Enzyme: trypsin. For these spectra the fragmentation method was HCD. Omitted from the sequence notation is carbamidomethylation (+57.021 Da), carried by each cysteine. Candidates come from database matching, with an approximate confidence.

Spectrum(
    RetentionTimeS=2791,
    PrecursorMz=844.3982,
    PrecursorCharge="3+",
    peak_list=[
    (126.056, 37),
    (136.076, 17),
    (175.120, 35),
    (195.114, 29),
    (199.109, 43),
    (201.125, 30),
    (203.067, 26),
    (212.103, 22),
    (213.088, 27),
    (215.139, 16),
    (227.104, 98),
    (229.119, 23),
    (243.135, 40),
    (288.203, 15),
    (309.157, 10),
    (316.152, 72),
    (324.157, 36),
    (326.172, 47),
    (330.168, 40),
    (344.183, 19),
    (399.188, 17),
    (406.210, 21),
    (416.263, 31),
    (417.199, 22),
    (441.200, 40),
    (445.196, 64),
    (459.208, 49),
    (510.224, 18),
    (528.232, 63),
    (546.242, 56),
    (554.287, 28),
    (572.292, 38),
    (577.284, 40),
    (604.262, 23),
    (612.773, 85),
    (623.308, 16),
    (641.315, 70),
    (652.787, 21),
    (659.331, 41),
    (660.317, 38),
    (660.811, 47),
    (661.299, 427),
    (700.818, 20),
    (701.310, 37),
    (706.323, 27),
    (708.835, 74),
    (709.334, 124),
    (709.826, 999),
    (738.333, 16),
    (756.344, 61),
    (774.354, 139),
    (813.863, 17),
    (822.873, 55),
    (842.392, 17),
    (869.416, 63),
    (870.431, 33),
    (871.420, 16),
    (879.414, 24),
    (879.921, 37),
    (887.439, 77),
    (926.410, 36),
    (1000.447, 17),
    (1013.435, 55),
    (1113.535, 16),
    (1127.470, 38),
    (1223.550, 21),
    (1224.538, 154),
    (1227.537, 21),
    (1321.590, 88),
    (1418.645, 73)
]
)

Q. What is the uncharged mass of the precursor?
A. Neutral mass = 3 × (m/z − 1.00728) = 2530.173 Da.

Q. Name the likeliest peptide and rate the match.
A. SDIETLDIPEPPPNSGYECQ[+0.9840]LR
Probability correct: 99%

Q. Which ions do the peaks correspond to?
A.
immonium Y 136.076
y1 175.120
int PP 195.114
int PE-CO 199.109
int DI-CO 201.125
b2 203.067
int PN 212.103
int TL 215.139
int PE 227.104
int DI 229.119
int IE 243.135
y2 288.203
int PPN 309.157
b3 316.152
int PEP 324.157
int DIP 326.172
int TLD 330.168
int IET 344.183
int PPPN 406.210
a4 417.199
b4 445.196
int DIET 459.208
b5-H2O 528.232
b5 546.242
y4 577.284
y10-NH3++ 604.262
y10++ 612.773
b6-H2O 641.315
y11-NH3++ 652.787
b6 659.331
y11++ 661.299
y12-H2O++ 700.818
y12-NH3++ 701.310
y5 706.323
y12++ 709.826
b7-H2O 756.344
b7 774.354
y14-H2O++ 813.863
y14++ 822.873
y15++ 879.414
y15++ isotope 879.921
b8 887.439
y7 926.410
y8 1013.435
b10 1113.535
y10 1224.538
y11 1321.590
y12 1418.645